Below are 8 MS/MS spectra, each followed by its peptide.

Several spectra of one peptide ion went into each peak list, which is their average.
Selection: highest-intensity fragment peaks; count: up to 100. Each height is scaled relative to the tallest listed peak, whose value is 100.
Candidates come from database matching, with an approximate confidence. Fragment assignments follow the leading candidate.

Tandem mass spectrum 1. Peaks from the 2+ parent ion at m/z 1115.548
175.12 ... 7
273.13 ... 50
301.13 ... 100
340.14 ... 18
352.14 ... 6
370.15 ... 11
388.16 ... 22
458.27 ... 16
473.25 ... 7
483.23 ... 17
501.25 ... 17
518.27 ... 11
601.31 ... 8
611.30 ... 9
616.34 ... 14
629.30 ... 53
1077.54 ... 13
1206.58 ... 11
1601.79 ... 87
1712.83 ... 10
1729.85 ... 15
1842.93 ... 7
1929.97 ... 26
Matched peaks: {"y1": 175.12, "a2": 273.13, "b2": 301.13, "b3-H2O": 370.15, "b3": 388.16, "y4": 458.27, "a4": 473.25, "b4-H2O": 483.23, "b4": 501.25, "a5": 601.31, "b5-H2O": 611.30, "y6": 616.34, "b5": 629.30, "y10": 1077.54, "y11": 1206.58, "y15": 1601.79, "y16-NH3": 1712.83, "y16": 1729.85, "y17": 1842.93, "y18": 1929.97}
Best hit: HYSIQPANLEFNAEGTPVSR (very likely, 90%)
Bond coverage: 9 of 19

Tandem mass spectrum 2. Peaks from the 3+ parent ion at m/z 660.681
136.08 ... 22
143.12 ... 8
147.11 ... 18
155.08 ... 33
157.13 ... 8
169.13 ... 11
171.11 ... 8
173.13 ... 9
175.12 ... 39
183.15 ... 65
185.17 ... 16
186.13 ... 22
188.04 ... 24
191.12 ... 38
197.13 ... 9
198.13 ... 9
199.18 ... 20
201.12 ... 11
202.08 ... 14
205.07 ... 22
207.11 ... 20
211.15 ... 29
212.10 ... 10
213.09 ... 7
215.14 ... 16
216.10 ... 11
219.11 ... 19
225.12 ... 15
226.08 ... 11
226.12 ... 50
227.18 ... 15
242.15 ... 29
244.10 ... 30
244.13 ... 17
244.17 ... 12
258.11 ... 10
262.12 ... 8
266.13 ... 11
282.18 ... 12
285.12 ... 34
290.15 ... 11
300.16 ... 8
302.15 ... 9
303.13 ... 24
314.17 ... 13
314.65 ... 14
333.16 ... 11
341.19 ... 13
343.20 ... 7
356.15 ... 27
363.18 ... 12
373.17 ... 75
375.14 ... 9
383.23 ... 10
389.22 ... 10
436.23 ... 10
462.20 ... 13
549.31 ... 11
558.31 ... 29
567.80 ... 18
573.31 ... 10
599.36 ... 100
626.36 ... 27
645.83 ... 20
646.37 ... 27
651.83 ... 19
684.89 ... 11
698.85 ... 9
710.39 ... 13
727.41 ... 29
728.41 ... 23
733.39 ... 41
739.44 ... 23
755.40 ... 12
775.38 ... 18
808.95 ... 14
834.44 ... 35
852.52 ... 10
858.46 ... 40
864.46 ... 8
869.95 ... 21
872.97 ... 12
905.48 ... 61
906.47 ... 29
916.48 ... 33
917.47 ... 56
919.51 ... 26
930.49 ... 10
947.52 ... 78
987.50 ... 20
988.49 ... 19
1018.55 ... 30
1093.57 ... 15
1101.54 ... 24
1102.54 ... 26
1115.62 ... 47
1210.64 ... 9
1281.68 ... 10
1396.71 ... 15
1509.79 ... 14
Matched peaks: {"imm(Y)": 136.08, "y1": 147.11, "b2-NH3": 225.12, "b2": 242.15, "b3": 343.20, "y5": 626.36, "y12++": 698.85, "y6": 739.44, "y13++": 755.40, "y7": 852.52, "y15++": 869.95, "b16++": 917.47, "y10": 1210.64, "y11": 1281.68, "y12": 1396.71, "y13": 1509.79}
Best hit: IQTQLDADDQLLSTYKK (very likely, 90%)
Bond coverage: 10 of 16

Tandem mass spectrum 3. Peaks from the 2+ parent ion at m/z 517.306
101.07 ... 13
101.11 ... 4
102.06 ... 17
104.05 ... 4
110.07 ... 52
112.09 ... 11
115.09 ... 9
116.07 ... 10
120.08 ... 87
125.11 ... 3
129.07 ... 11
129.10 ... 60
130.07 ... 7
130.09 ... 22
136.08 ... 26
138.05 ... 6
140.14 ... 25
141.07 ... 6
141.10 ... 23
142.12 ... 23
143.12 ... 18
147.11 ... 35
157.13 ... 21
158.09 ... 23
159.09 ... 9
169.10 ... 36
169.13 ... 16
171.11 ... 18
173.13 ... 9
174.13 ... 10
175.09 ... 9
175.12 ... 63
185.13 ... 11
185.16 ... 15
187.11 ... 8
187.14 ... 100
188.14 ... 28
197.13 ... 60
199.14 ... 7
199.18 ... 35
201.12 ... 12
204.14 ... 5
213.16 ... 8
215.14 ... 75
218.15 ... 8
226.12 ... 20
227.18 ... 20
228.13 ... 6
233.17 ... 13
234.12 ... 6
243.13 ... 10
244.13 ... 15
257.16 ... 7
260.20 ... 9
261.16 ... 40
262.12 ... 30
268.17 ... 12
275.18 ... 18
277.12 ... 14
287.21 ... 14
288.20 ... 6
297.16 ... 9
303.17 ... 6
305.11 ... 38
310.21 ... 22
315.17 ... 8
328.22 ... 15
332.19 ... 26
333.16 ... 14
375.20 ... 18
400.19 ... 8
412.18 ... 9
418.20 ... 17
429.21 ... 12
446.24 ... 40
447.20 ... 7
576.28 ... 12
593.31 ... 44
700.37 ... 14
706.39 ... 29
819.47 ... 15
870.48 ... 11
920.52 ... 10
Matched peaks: {"imm(K)": 101.11, "imm(F)": 120.08, "y1-H2O": 129.10, "y1-NH3": 130.09, "y1": 147.11, "a2": 187.14, "b2-H2O": 197.13, "int(LL-CO)": 199.18, "b2": 215.14, "int(LL)": 227.18, "int(FN-CO)": 234.12, "y2-NH3": 244.13, "y2": 261.16, "int(FN)": 262.12, "y5++": 297.16, "b3-H2O": 310.21, "y3-NH3": 315.17, "b3": 328.22, "y3": 332.19, "int(FNA)": 333.16, "int(LFN)": 375.20, "y4-NH3": 429.21, "y4": 446.24, "int(FNAN)": 447.20, "y5-NH3": 576.28, "y5": 593.31, "y6": 706.39, "y7": 819.47, "b8-NH3": 870.48, "y8": 920.52}
Best hit: ITLLFNANK (near certain, 99%)
Bond coverage: 8 of 8

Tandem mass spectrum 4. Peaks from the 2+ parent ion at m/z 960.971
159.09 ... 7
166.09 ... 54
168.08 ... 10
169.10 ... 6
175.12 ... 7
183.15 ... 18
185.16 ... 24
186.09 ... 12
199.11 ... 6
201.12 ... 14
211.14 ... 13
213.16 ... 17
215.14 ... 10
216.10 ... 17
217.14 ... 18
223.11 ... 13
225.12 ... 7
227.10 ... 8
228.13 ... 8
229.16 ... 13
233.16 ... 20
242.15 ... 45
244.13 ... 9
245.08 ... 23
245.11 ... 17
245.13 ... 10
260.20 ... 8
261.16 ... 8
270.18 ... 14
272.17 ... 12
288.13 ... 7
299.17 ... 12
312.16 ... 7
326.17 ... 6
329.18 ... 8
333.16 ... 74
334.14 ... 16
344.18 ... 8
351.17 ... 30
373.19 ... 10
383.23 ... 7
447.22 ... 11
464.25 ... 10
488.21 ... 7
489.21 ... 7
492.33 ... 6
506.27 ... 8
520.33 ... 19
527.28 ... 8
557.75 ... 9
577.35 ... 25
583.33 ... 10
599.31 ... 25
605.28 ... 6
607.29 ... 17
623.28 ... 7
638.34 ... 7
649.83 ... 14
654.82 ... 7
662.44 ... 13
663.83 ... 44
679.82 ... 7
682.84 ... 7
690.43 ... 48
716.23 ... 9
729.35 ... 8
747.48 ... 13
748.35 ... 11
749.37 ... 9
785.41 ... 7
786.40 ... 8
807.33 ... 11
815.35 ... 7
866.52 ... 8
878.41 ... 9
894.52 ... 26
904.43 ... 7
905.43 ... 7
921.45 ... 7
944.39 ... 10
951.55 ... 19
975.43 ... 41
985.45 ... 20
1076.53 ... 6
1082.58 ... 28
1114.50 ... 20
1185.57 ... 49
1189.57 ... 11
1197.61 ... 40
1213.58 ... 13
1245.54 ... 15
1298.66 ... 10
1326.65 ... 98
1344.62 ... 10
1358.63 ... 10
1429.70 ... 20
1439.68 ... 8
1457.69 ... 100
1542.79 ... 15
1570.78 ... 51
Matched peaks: {"y1": 166.09, "a2": 185.16, "int(QG)": 186.09, "b2": 213.16, "int(ML-CO)": 217.14, "y2": 223.11, "int(GIG)": 228.13, "int(LQ)": 242.15, "int(DE)": 245.08, "int(ML)": 245.13, "b3": 270.18, "int(LQG)": 299.17, "y3-H2O": 333.16, "y3": 351.17, "int(MLQ)": 373.19, "y4-NH3": 447.22, "y4": 464.25, "a5": 492.33, "b5": 520.33, "b6": 577.35, "b12++": 599.31, "b13-H2O++": 654.82, "a7": 662.44, "b13++": 663.83, "b7": 690.43, "b14++": 729.35, "a9": 866.52, "b9": 894.52, "y17++": 904.43, "b10": 951.55, "b11": 1082.58, "b12": 1197.61, "a13": 1298.66, "b13": 1326.65, "a14": 1429.70, "b14-H2O": 1439.68, "b14": 1457.69, "a15": 1542.79, "b15": 1570.78}
Best hit: IVGIHGIGFGMDEMLQGF (near certain, 99%)
Bond coverage: 15 of 17

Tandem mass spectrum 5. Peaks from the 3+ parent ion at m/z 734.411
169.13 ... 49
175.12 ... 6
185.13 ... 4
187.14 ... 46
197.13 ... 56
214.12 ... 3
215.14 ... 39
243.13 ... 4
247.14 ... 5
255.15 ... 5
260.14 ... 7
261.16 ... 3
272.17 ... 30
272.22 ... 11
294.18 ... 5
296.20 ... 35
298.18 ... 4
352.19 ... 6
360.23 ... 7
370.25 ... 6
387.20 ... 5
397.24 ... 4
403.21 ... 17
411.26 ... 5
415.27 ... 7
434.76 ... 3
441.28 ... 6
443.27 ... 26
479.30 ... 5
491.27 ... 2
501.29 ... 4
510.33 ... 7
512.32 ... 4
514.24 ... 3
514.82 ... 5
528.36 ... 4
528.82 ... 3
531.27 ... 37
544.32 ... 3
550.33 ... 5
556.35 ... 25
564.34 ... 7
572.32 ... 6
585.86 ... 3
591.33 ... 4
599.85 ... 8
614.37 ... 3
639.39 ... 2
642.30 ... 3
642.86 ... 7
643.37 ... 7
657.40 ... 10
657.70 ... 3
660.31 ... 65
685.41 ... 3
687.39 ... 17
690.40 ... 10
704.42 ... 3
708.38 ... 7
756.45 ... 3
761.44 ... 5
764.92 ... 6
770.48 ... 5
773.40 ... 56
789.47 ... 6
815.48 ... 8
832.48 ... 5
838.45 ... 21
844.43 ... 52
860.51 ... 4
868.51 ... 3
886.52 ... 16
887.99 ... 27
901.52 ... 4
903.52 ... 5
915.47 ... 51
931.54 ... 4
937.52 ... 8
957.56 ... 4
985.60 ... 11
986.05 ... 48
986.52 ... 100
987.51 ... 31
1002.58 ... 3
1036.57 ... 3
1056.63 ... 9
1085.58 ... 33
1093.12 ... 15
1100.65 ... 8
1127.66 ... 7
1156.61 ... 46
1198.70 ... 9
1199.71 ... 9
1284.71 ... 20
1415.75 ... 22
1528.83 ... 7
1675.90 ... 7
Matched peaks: {"y1": 175.12, "int(AL)": 185.13, "a2": 187.14, "b2-H2O": 197.13, "int(AAA)": 214.12, "b2": 215.14, "int(LE)": 243.13, "int(VF)": 247.14, "y2-NH3": 255.15, "int(FI)": 261.16, "y2": 272.17, "b3-H2O": 294.18, "int(PVV)": 296.20, "int(TPV)": 298.18, "int(VFI)": 360.23, "int(KAVA)": 370.25, "y6++": 387.20, "int(TPVV)": 397.24, "y3": 403.21, "b4": 411.26, "int(PVVF)": 443.27, "b5": 510.33, "y4-NH3": 514.24, "y4": 531.27, "int(PVVFI)": 556.35, "b11-NH3++": 599.85, "b6-H2O": 639.39, "y5-H2O": 642.30, "y12++": 642.86, "y12++ isotope": 643.37, "b6": 657.40, "y5": 660.31, "b7": 770.48, "y6": 773.40, "y7": 844.43, "y8": 915.47, "y10": 1085.58, "y11": 1156.61, "y12": 1284.71}
Best hit: ITPVVFIM(ox)KAVAAALEQMPR (very likely, 85%); else ITP(ox)VVFIMKAVAAALEQMPR (long shot, 10%)
Bond coverage: 16 of 19

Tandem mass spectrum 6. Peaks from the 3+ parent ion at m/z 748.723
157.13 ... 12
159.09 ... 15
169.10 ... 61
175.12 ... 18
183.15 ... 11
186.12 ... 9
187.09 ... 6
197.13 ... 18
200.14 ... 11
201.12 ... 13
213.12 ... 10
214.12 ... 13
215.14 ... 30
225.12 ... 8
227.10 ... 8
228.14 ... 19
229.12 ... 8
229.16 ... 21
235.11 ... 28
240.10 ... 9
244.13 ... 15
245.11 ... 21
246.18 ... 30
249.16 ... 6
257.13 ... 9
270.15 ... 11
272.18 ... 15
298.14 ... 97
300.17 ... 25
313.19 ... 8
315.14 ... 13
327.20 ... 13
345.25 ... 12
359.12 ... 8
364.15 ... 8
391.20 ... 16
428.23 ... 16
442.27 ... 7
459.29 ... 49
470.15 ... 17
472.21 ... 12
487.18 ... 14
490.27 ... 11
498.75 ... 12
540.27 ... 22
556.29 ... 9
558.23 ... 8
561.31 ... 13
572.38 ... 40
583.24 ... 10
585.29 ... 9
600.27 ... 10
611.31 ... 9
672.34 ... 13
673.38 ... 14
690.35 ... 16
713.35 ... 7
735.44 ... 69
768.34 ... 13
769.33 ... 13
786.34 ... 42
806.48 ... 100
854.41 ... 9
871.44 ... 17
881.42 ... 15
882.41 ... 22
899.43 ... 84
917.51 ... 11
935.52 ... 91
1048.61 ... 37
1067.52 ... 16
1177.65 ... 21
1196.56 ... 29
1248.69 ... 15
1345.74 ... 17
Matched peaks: {"imm(W)": 159.09, "int(PA)": 169.10, "int(NV-CO)": 186.12, "int(IN-CO)": 200.14, "int(DL-CO)": 201.12, "int(NV)": 214.12, "int(IN)": 228.14, "int(DL)": 229.12, "y2-NH3": 229.16, "int(AY)": 235.11, "y2": 246.18, "int(QQ)": 257.13, "a2": 272.18, "int(PAE)": 298.14, "b2": 300.17, "int(NVV)": 313.19, "int(WQ)": 315.14, "int(INV)": 327.20, "y3": 345.25, "int(QDD)": 359.12, "int(EAY)": 364.15, "int(YIN)": 391.20, "b3": 428.23, "y4-NH3": 442.27, "y4": 459.29, "int(QDDL)": 472.21, "int(QQDD)": 487.18, "int(YINV)": 490.27, "int(PAELE)": 540.27, "b4": 556.29, "int(WQQD)": 558.23, "y5": 572.38, "int(PAELEA)": 611.31, "y12++": 673.38, "y6": 735.44, "b6-H2O": 768.34, "b6-H2O isotope": 769.33, "b6": 786.34, "y7": 806.48, "a7": 871.44, "b7-H2O": 881.42, "b7-NH3": 882.41, "b7": 899.43, "y8-H2O": 917.51, "y8": 935.52, "y9": 1048.61, "b9": 1067.52, "y10": 1177.65, "b10": 1196.56, "y11": 1248.69, "y12": 1345.74}
Best hit: IWQQDDLPAELEAYINVVK (near certain, 99%)
Bond coverage: 15 of 18

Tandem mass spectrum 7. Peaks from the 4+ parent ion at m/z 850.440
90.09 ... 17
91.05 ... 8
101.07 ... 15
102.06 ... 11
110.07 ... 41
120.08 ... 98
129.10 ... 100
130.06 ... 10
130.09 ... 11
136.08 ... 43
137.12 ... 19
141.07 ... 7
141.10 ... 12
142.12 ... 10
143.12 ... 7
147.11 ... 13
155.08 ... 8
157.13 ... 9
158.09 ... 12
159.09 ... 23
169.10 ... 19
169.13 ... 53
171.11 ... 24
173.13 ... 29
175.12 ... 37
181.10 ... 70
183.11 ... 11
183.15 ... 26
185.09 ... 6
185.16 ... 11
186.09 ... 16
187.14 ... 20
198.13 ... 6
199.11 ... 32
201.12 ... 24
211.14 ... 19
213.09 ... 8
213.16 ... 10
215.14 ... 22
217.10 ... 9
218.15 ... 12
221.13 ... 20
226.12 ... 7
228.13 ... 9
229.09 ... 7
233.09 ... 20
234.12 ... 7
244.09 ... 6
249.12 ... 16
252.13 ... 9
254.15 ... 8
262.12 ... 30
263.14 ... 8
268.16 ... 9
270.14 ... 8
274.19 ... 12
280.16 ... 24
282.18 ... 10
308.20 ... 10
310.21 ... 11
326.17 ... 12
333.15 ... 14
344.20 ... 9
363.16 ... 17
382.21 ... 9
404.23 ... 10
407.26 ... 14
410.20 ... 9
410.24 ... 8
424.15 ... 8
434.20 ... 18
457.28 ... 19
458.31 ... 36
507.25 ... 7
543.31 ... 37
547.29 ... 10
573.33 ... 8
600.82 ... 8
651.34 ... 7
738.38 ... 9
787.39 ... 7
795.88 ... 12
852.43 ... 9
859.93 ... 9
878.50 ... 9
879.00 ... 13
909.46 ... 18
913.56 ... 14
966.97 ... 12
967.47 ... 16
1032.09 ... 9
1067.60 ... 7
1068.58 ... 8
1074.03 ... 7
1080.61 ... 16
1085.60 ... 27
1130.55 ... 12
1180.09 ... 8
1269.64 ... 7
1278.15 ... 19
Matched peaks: {"imm(E)": 102.06, "imm(F)": 120.08, "y1-NH3": 158.09, "y1": 175.12, "a2": 187.14, "b2": 215.14, "int(GDA)": 244.09, "int(APT-H2O)": 252.13, "int(APT)": 270.14, "y2": 274.19, "int(FNA)": 333.15, "b3-H2O": 344.20, "int(TFN)": 363.16, "int(PVVN)": 410.24, "int(TFNA)": 434.20, "y8++": 457.28, "y4": 458.31, "y10++": 543.31, "b5": 547.29, "y5": 573.33, "y11++": 600.82, "y12++": 651.34, "y14++": 795.88, "y23+++": 852.43, "y15++": 859.93, "y16++": 909.46, "y8": 913.56, "y17++": 966.97, "y17++ isotope": 967.47, "y10-H2O": 1067.60, "y10-NH3": 1068.58, "y10": 1085.60, "y20++": 1130.55, "y21++": 1180.09, "y23-NH3++": 1269.64, "y23++": 1278.15}
Best hit: ITFNAPTVPVVNNVDVKC(cam)ETN(deam)GDAIRDALVR (near certain, 99%)
Bond coverage: 17 of 30

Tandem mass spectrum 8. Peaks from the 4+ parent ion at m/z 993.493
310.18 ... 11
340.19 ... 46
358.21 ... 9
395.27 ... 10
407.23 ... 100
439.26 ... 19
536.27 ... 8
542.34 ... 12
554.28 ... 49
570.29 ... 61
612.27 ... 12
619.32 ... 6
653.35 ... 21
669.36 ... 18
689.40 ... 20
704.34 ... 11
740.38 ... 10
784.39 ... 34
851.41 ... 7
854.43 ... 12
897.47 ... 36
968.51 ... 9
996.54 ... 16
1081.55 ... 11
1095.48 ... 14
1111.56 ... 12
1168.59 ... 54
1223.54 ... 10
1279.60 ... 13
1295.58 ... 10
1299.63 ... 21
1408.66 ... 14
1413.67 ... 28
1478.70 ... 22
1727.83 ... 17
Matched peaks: {"y2": 310.18, "int(PIE)": 340.19, "int(PIF)": 358.21, "b4": 395.27, "y3": 407.23, "int(PIEV)": 439.26, "b5": 542.34, "int(PIEVD)": 554.28, "y4": 570.29, "int(PIFFN)": 619.32, "int(PIEVDV)": 653.35, "y5": 669.36, "b6": 689.40, "y6": 784.39, "y7": 897.47, "y8": 996.54, "y9": 1111.56, "y10": 1168.59, "b11": 1279.60, "y11": 1299.63, "y12": 1413.67, "b14": 1478.70, "y15": 1727.83}
Best hit: IAPIFFNTMEDAGALPIEVDVSNLNMGDVIDVYPYK (very likely, 90%)
Bond coverage: 17 of 35

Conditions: The sample is from Escherichia coli. Fragmentation method: HCD.